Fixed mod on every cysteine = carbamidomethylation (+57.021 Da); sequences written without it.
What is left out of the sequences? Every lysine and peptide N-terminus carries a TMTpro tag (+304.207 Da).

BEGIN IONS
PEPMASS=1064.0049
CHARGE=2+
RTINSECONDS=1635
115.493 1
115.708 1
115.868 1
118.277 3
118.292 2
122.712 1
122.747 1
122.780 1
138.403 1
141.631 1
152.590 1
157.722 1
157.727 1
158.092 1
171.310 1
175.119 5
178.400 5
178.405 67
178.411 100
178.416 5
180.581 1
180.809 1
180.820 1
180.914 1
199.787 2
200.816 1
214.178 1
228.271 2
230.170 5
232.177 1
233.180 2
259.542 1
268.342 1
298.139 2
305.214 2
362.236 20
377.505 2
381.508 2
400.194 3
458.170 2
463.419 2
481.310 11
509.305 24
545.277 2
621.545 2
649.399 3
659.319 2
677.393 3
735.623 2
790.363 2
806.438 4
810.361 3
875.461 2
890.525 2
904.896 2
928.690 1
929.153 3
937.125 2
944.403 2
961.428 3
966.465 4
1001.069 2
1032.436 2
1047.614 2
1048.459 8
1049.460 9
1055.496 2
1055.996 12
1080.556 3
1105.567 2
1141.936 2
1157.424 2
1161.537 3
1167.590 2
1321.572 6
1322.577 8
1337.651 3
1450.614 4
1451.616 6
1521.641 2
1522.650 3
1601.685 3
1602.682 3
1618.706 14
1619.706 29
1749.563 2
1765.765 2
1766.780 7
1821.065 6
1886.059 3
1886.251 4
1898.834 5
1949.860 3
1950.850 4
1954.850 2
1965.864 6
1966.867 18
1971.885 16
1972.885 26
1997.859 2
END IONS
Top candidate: GFPAECISGNMNQNQR
Confidence: firm, 99%
PTMs: only the fixed ones | Elemental formula: C81[13C]7H140N26[15N]2O29S2 | Monoisotopic mass: 2125.9958 Da | Error: -0.3 ppm | Intensity explained: 30% | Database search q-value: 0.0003 | From protein: Probable ATP-dependent RNA helicase DDX20 (DDX20, Q9UHI6) | Location: 333-348 | Organism: Homo sapiens | Precursor neutral mass: 2125.995 Da | Stretches of unproven order: G9-N10, Q13-Q15
Peak assignments: y1-NH3 158.09; y1 175.12; int PAE 298.14; cleaved tag 305.21; b1 362.24; y3-NH3 400.19; int PAEC 458.17; a2 481.31; b2 509.31; y4 545.28; a4 649.40; y5 659.32; b4 677.39; y6 790.36; b5 806.44; y8-NH3 944.40; y8 961.43; b6 966.47; y9 1048.46; y9 iso1 1049.46; precursor-NH3++ 1055.50; y10 1161.54; y11 1321.57; y11 iso1 1322.58; b10 1337.65; y12 1450.61; y12 iso1 1451.62; y13 1521.64; y13 iso1 1522.65; y14-NH3 1601.69; y14-NH3 iso1 1602.68; y14 1618.71; y15 1765.77

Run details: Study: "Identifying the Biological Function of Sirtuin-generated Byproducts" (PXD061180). The sample was obtained from Homo sapiens. Sample conditions: strain: HCT116; material: cell lysate; extract: soluble fraction after 48-58 °C heat gradient; multiplexed treatments: water control, O-acetyl-ADP-ribose, ADP-ribose, nicotinamide, NAD, AMP (1 mM each). Peptides were produced with trypsin as the protease. MS instrument: Orbitrap Fusion Lumos | fragmentation: HCD.